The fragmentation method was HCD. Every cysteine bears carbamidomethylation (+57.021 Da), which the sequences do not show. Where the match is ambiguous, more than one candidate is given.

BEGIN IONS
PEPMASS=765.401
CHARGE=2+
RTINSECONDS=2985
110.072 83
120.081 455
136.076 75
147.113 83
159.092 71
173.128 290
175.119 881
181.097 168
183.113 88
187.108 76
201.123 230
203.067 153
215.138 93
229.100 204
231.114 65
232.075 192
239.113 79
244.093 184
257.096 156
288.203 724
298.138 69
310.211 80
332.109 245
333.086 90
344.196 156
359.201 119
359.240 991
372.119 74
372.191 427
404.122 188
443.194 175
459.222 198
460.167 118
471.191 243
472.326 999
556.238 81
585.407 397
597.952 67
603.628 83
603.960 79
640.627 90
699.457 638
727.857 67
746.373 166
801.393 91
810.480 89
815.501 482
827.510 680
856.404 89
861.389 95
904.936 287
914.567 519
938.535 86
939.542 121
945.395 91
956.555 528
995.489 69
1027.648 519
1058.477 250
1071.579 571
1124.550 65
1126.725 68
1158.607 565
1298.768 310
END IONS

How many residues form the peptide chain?
13 residues long.

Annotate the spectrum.
472.33 = y4, 359.24 = y3, 175.12 = y1, 288.20 = y2, 827.51 = y7, 699.46 = y6, 1071.58 = y9, 1158.61 = y10, 956.56 = y8, 120.08 = imm(F), 372.19 = b3, 585.41 = y5, 173.13 = internal LS-CO, 1058.48 = b9, 332.11 = internal SDE, 201.12 = internal LS, 459.22 = b4, 344.20 = a3, 203.07 = internal SD, 460.17 = internal SDEQ, 945.40 = b8, 810.48 = y7-NH3, 183.11 = internal LS-H2O, 938.54 = y8-H2O, 556.24 = b5-H2O, 231.11 = a2

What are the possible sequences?
1. (-17.03)-QFLSDEQNILALR	almost certain

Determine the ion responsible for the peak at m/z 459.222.
The ion b4 gives the peak at m/z 459.222; it corresponds to the first 4 residues (QFLS), charge 1+.

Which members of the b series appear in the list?
b3, b4, b8 and b9.

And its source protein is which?
Homeobox protein cut-like 1 (CUX1, P39880), residues 612 to 624.